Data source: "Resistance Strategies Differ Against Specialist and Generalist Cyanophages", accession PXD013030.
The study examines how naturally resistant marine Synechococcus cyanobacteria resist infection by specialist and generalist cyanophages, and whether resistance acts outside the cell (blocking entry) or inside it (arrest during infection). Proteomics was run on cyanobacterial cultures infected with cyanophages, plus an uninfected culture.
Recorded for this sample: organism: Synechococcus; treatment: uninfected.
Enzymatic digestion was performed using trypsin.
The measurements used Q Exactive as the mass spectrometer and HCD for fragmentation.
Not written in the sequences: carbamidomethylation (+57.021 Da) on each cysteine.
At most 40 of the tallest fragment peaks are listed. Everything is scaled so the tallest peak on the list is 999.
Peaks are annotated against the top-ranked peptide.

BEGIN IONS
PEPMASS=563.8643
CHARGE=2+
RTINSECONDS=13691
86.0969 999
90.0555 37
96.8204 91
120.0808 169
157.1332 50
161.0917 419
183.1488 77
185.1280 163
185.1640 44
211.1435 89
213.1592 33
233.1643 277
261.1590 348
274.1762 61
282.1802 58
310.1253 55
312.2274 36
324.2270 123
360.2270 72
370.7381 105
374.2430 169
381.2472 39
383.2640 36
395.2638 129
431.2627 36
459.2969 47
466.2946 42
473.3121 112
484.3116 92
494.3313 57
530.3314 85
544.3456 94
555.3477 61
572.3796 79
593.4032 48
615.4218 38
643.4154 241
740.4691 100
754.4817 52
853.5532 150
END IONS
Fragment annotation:
| m/z | ion |
|---|---|
| 90.0555 | y1 +A |
| 161.0917 | y2 +A |
| 274.1762 | y3 +L |
| 484.3116 | y5 +PI |
| 555.3477 | y6 +A |
| 261.1590 | b2 +LF |
| 374.2430 | b3 +L |
| 473.3121 | b4 +V |
| 572.3796 | b5 +V |
| 643.4154 | b6 +A |
| 740.4691 | b7 +P |
| 853.5532 | b8 +I |
| 233.1643 | a2 |
| 615.4218 | a6 |
| 157.1332 | LA-28 internal |
| 183.1488 | PI-28 internal |
| 185.1280 | LA internal |
| 185.1640 | LV-28 internal |
| 211.1435 | PI internal |
| 213.1592 | LV internal |
| 282.1802 | API internal |
| 312.2274 | LVV internal |
| 324.2270 | PIL internal |
| 360.2270 | FLV internal |
| 381.2472 | VAPI internal |
| 383.2640 | LVVA internal |
| 395.2638 | APIL internal |
| 459.2969 | FLVV internal |
| 86.0969 | imm L/I |
| 120.0808 | imm F |
Proposed peptide: LFLVVAPILAA, 99%
PTMs: none | Monoisotopic mass: 1125.7162 Da | Precursor neutral mass: 1125.714 Da